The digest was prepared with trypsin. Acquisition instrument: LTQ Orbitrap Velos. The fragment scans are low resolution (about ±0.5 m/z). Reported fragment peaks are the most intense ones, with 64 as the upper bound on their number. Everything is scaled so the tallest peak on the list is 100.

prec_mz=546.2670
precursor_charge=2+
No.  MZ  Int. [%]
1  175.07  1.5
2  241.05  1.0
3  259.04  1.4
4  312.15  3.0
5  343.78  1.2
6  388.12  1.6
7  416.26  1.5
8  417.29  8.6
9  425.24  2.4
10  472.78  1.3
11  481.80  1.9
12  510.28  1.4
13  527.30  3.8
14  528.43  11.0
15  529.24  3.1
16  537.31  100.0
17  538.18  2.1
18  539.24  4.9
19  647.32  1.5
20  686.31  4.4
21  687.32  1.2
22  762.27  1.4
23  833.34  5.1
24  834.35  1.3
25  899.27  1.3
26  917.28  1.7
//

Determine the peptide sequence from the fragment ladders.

A neutral mass of 1090.519 Da follows from the precursor at m/z 546.2670 with charge 2+.

The y ladder begins at 19.018 (water plus a proton) and is read from the C-terminus:
y1 175.07: +156.05 = R
y2 312.15: +137.08 = H
y3 425.24: +113.09 = L/I
y4 539.24: +114.00 = N
y5 686.31: +147.07 = F
y6 833.34: +147.03 = F
Going from the last y ion to the whole peptide (MH+): 258.19 = tentatively E + E

Reading, N- to C-terminus: [258.19 Da]FFNLHR (unresolved stretches are given as masses). Each L may be isoleucine.

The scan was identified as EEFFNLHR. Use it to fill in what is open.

Gap 258.19 -> EE (258.085)
Its calculated mass is 1090.520 Da, and the precursor gives 1090.519.

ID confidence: high, 99%
Identified fragments: 175.07 is y1 +R, 312.15 is y2 +H, 425.24 is y3 +L, 539.24 is y4 +N, 686.31 is y5 +F, 833.34 is y6 +F, 417.29 is y6++, 259.04 is b2 +EE, 241.05 is b2-H2O, 388.12 is b3-H2O, 762.27 is b6-H2O, 537.31 is prec-H2O++, 687.32 is y5 13C, 834.35 is y6 13C